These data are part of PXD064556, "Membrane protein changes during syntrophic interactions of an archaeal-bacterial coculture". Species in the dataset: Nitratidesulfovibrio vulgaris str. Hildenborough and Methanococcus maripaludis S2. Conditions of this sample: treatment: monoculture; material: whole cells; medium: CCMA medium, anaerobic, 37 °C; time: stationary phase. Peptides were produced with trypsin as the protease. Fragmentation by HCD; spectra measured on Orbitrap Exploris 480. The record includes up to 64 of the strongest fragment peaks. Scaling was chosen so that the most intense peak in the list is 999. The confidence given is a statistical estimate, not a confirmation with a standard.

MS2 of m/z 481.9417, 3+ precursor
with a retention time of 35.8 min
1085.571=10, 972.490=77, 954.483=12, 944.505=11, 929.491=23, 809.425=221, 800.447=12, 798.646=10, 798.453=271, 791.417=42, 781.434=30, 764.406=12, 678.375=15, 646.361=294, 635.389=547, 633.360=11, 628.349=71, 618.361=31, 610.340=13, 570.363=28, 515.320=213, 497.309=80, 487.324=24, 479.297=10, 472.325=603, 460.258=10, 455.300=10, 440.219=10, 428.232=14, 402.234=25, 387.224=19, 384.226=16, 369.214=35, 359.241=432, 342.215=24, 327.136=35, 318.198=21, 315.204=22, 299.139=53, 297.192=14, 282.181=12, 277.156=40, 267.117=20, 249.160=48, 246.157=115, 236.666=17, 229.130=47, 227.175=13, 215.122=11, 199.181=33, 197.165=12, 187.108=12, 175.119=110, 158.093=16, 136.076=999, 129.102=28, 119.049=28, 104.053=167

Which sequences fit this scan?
{"KSVSLMYYLIAR": "99%"}

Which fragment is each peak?
y1 175.12, y2 246.16, y3 359.24, y4 472.33, y4^2+ 236.67, y5 635.39, y5^2+ 318.20, y6 798.45, y7 929.49, b3 315.20, b4 402.23, b5 515.32, b6 646.36, b7 809.43, b8 972.49, b9 1085.57, y1-NH3 158.09, y2-NH3 229.13, y3-NH3 342.22, y4-NH3 455.30, y5-NH3 618.36, b3-H2O 297.19, b4-H2O 384.23, b5-H2O 497.31, b5-H2O^2+ 249.16, b6-H2O 628.35, b7-H2O 791.42, b8-H2O 954.48, a5 487.32, a7 781.43, int(SV) 187.11, int(LI-CO) 199.18, int(LI) 227.18, int(YL) 277.16, int(YY-CO) 299.14, int(YY) 327.14, int(SVSL) 387.22, int(YYL) 440.22, Imm-M 104.05, Imm-Y 136.08